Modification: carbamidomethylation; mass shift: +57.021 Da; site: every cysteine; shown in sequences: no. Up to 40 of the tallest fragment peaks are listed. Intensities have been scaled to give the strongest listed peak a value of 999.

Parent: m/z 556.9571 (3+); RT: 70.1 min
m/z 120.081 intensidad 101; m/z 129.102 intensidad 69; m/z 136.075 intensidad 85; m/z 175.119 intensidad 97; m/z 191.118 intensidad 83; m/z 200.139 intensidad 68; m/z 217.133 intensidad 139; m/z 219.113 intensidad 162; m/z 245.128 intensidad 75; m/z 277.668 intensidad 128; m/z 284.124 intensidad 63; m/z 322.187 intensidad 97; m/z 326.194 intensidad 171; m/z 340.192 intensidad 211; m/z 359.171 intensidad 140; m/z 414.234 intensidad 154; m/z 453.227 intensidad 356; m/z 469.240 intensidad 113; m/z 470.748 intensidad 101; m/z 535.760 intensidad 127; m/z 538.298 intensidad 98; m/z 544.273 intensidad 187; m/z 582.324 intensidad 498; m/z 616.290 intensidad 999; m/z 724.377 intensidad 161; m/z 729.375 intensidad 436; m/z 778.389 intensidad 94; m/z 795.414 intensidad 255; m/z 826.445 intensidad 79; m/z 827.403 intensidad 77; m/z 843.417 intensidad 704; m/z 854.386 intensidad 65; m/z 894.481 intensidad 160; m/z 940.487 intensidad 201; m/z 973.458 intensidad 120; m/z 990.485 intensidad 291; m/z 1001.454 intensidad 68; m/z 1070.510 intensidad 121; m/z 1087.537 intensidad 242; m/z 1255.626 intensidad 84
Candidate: IGKDPAPFNLYMFR (high)
Mods: none | Backbone bonds with an ion: 10 of 13 | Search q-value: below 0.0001 | Species: Homo sapiens | Precursor neutral mass: 1667.849 Da | Residues whose order the peaks leave open: G2-D4, P5-A6
Peak annotations: y4 = 616.290; y6 = 843.417; b6 = 582.324; y5 = 729.375; y3 = 453.227; y7 = 990.485; y8 = 1087.537; b7++ = 340.192; b9 = 940.487; y8++ = 544.273; b4 = 414.234; int PFN = 359.171; int PF-CO = 217.133; y8-NH3++ = 535.760; y8-NH3 = 1070.510; y7-NH3 = 973.458; b9++ = 470.748; F immonium = 120.081; y1 = 175.119; y2 = 322.187; y13++ = 778.389; Y immonium = 136.075; y10 = 1255.626; b8 = 826.445; int PF = 245.128; int DPA = 284.124

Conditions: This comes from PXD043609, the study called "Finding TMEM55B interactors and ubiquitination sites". Species sampled: Homo sapiens. Recorded for this sample: strain: U2OS; material: cells; genotype: overexpression of TMEM55B-GFP; extract: GFP immunoprecipitation, gel bands. Proteolysis was carried out with trypsin. The fragmentation method was HCD, and the measurements were made on Orbitrap Fusion Lumos.